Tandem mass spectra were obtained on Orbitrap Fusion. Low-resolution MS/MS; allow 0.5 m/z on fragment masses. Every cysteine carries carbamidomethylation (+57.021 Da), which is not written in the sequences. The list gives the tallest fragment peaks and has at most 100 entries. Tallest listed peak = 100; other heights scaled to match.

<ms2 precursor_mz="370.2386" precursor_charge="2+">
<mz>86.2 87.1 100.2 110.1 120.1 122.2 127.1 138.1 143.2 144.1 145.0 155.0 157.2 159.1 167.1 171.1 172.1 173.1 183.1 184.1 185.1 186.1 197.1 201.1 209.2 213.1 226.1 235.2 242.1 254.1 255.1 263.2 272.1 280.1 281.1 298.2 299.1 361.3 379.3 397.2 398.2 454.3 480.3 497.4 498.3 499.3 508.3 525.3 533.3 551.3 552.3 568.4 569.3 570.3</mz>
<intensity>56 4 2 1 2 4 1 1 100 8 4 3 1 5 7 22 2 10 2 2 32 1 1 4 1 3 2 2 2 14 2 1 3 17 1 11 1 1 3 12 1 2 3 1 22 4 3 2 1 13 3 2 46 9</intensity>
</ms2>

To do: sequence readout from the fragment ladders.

With a charge of 2+, the precursor at m/z 370.2386 amounts to 738.463 Da as a neutral molecule.

Starting from water plus a proton (19.018), the y series reads from the C-terminus:
y? 185.1: +166.1 = an unread stretch
y? 298.2: +113.1 = L/I
y? 397.2: +99.0 = V
y? 498.3: +101.1 = T
y? 569.3: +71.0 = A
Subtract the last y ion from the whole peptide (MH+): 170.2 = a gap that may be A + V, or G + L/I (this step gives no order)

These singly charged ions give only part of the sequence: <gap 170.2>ATVL<gap 166.1>. L is written for L/I.

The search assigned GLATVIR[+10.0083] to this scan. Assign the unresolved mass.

GL weighs 170.106, for the gap of 170.2.
R[+10.0083] weighs 166.109, for the gap of 166.1.
Calculated mass 738.463 Da; observed 738.463 Da.

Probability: 99%
Explained peaks: imm(L/I) 86.2, a2 143.2, y1-H2O 167.1, b2 171.1, y1 185.1, y2-H2O 280.1, y2 298.2, y3-H2O 379.3, y3 397.2, y3 13C 398.2, y4-H2O 480.3, y4 498.3, y4 13C 499.3, y5-H2O 551.3, y5 569.3, y5 13C 570.3